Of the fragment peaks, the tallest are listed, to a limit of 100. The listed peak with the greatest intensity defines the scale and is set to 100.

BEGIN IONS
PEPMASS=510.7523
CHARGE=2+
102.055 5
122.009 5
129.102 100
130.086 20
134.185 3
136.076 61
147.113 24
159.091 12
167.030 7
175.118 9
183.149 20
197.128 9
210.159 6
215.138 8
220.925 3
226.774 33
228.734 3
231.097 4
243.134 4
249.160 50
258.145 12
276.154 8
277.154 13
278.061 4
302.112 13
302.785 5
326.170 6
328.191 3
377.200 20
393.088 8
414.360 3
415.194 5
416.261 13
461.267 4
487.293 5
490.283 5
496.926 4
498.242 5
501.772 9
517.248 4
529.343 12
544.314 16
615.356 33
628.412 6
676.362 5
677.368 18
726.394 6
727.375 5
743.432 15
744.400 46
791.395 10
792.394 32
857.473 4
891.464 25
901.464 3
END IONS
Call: C[+45.9877]QDVIVAAR (probable)
Modifications: methylthio (MMTS) blocking on C1 | Formula: C41H73N13O13S2 | Precursor mass error: +0.8 ppm | Backbone bonds with an ion: 5 of 8 | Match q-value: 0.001 | Source protein: Centromere/kinetochore protein zw10 homolog (ZW10, O43264) | Protein positions: 404-412 | Observed mass: 1019.490 Da | Order taken from the database: C1-Q2, V6-A8
Matched peaks: 175.118 y1, 416.261 y4, 529.343 y5, 628.412 y6, 743.432 y7, 278.061 b2, 393.088 b3, 122.009 a1

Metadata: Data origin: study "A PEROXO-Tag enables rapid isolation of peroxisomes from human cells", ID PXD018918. Sample from Homo sapiens. Recorded for this sample: strain: HEK293T; material: whole-cell lysate; extract: none (whole-cell digest); pool: Control-PEROXO and HA-PEROXO cells combined, high pH fractionated. Enzymatic digestion was performed using trypsin. The peptides were measured on Q Exactive HF-X.